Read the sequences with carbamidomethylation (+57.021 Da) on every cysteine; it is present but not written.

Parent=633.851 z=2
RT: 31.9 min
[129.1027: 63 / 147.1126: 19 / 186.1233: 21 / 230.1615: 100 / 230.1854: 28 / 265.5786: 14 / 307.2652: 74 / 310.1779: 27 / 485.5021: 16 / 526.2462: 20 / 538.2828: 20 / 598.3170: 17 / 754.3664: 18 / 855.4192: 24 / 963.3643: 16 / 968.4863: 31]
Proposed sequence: LGKLTTDVEYK (99%)
Theoretical neutral mass: 1265.6867 Da | Source protein: Putative vitellogenin-2 (V5GJN1) | Protein's organism: Ixodes ricinus | Residues the ladder does not order: L1-K3, T6-D7, V8-E9
Ions assigned: 129.1027 y1-H2O, 968.4863 y8, 310.1779 y2, 855.4192 y7, 538.2828 y4, 147.1126 y1, 754.3664 y6

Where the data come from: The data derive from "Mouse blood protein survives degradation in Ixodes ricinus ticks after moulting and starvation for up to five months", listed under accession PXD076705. Taxon: Ixodes ricinus. Conditions of this sample: material: whole tick protein extract (pooled ticks). Digestion was done with trypsin. Mass spectrometer: Q Exactive HF. Fragmentation method: HCD.